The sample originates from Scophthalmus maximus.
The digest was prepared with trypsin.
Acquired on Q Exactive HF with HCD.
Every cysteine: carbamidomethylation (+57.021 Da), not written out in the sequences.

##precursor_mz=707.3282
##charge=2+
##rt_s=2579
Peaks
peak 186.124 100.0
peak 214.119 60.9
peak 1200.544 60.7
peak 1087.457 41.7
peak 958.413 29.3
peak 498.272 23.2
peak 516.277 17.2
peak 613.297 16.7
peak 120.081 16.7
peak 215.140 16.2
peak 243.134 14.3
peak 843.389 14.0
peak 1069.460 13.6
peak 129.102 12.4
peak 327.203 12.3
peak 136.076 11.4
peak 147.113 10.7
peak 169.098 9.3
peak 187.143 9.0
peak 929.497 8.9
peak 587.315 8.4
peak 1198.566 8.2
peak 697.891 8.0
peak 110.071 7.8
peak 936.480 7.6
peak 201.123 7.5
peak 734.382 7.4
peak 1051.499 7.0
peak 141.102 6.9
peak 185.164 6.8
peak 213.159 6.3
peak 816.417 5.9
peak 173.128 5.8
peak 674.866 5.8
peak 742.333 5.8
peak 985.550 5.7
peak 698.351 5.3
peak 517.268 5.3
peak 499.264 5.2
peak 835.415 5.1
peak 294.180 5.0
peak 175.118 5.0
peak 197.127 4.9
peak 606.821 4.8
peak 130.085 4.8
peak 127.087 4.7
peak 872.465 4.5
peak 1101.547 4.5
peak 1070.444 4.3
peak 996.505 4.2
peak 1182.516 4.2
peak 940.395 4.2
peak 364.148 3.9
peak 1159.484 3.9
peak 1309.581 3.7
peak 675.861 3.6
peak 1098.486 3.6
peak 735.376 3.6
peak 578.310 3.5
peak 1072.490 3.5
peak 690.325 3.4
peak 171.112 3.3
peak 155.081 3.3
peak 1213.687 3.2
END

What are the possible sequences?
NVIEDTEN[Deamidated]GFFK (firm, 99%)

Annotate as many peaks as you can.
120.081 imm(F)
129.102 y1-H2O
130.085 y1-NH3
147.113 y1
185.164 int(VI-CO)
186.124 a2
213.159 int(VI)
214.119 b2
215.140 int(IE-CO)
243.134 int(IE)
294.180 y2
327.203 b3
498.272 y4
613.297 y5
742.333 y6
843.389 y7
940.395 y8-H2O
958.413 y8
1087.457 y9
1182.516 y10-H2O
1200.544 y10

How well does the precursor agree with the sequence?
The m/z calculates to 707.3303, so the error is -2.9 ppm.